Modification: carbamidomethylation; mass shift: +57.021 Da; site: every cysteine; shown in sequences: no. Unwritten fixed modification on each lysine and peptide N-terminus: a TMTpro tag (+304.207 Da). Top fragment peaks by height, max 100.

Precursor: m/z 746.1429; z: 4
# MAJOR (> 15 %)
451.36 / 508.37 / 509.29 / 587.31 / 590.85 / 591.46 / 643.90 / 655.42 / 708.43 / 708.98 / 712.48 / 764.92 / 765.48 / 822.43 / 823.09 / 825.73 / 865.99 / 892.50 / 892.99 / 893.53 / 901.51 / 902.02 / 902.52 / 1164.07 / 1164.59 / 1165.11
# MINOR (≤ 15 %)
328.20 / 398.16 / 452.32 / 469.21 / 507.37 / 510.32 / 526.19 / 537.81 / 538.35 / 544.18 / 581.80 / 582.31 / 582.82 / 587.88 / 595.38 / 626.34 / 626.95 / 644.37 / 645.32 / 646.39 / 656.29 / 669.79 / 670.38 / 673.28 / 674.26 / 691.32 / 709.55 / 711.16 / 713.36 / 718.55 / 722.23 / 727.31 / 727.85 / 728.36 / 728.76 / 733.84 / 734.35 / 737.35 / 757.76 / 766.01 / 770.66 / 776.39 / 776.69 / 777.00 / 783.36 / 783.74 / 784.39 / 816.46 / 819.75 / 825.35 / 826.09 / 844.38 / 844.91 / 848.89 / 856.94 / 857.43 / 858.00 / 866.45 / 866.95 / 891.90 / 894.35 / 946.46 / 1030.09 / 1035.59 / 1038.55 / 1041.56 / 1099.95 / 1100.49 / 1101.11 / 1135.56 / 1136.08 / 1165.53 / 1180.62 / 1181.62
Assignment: HLGDAFEVIELDSAPGNEAGFGK (prob. 99%)
Mods: only the fixed ones | Molecular formula: C121[13C]14H207N29[15N]4O42 | Backbone bonds with an ion: 12 of 22 | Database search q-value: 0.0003 | Protein match: Dienelactone hydrolase family protein (KY5_6359, A0A291QIM3) | Location: 211-233 | Species: Streptomyces formicae | Order not fixed by the main ion series: H1-V8, P15-E18
Fragment annotation: 451.36 y1 | 452.32 y1 M+1 | 508.37 y2 | 509.29 y2 M+1 | 587.31 b8++ | 590.85 y9++ | 626.34 y10++ | 643.90 b9++ | 655.42 y3 | 656.29 y3 M+1 | 708.43 b10++ | 712.48 y4 | 713.36 y4 M+1 | 727.85 y12++ | 764.92 b11++ | 822.43 b12++ | 856.94 b13-H2O++ | 865.99 b13++ | 892.50 b14-H2O++ | 901.51 b14++ | 1100.49 b18++ | 1164.07 b20++ | 1180.62 y9 | 1181.62 y9 M+1

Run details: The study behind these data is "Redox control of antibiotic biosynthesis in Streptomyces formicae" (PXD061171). Biological source: Streptomyces formicae. Sample details: material: whole-cell biomass; medium: SFM agar; time: 5 days growth. The digesting enzyme was trypsin. The fragmentation method was CID, and the measurements were made on Orbitrap Eclipse. Fragment masses are of low resolution, good to about 0.5 m/z.